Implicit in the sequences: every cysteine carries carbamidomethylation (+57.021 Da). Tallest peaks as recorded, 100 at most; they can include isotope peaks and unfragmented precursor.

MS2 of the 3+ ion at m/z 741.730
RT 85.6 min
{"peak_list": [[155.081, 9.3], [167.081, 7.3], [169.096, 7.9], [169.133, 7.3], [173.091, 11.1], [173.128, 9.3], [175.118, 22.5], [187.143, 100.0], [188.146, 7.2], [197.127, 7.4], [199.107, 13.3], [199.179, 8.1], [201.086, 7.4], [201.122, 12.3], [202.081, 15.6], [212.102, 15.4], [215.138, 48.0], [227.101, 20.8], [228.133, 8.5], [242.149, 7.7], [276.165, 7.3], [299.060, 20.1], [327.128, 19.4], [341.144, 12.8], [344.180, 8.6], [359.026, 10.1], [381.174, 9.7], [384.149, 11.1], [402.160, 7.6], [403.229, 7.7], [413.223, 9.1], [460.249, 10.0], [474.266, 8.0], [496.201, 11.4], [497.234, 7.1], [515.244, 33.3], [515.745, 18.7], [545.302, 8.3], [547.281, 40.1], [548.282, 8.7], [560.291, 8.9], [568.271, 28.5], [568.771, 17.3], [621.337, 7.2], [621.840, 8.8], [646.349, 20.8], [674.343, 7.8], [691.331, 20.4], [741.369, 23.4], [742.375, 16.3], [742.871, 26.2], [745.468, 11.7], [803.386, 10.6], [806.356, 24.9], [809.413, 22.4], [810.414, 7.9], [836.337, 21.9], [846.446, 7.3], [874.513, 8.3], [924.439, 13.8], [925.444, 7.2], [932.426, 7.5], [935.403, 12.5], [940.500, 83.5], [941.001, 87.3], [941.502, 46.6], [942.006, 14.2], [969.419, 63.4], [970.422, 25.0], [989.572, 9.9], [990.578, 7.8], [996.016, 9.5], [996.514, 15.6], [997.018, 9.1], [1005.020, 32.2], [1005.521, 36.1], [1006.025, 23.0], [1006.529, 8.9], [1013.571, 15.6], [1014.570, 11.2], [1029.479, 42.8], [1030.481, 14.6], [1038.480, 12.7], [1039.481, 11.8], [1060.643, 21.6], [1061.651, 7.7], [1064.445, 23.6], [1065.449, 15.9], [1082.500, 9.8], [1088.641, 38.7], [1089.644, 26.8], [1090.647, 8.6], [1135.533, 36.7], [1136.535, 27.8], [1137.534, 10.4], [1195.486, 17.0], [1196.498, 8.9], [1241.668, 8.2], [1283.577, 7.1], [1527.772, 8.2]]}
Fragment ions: [(175.118, "y1"), (276.165, "y2"), (460.249, "y4"), (547.281, "y5"), (646.349, "y6"), (809.413, "y7"), (924.439, "y8"), (1038.480, "y9"), (1135.533, "y10"), (568.271, "y10++"), (1527.772, "y14"), (940.500, "y17++"), (1005.020, "y18++"), (215.138, "b2"), (344.180, "b3"), (989.572, "b9"), (1088.641, "b10"), (996.016, "y18-H2O++"), (996.514, "y18-NH3++"), (197.127, "b2-H2O"), (187.143, "a2"), (1060.643, "a10"), (199.107, "internal-PT"), (212.102, "internal-PN"), (227.101, "internal-EP"), (327.128, "internal-PND"), (188.146, "a2 isotope"), (548.282, "y5 isotope"), (568.771, "y10++ isotope"), (810.414, "y7 isotope"), (925.444, "y8 isotope"), (941.001, "y17++ isotope"), (941.502, "y17++ 2nd isotope"), (942.006, "y17++ 3rd isotope"), (990.578, "b9 isotope"), (997.018, "y18-NH3++ isotope"), (1005.521, "y18++ isotope"), (1006.025, "y18++ 2nd isotope"), (1006.529, "y18++ 3rd isotope"), (1039.481, "y9 isotope"), (1061.651, "a10 isotope"), (1089.644, "b10 isotope"), (1090.647, "b10 2nd isotope"), (1136.535, "y10 isotope"), (1137.534, "y10 2nd isotope")]
Proposed peptide: TLEPVRPPVVPNDYVSSPTR (0.99)
Calculated monoisotopic mass: 2222.1695 Da
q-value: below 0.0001
Species: Sparus aurata
Precursor neutral mass: 2222.168 Da

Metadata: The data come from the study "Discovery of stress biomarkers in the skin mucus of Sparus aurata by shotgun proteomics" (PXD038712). Biological source: Sparus aurata. Recorded for this sample: material: skin mucus; treatment: hypoxia. Protease used: trypsin. Tandem mass spectra were obtained on Q Exactive.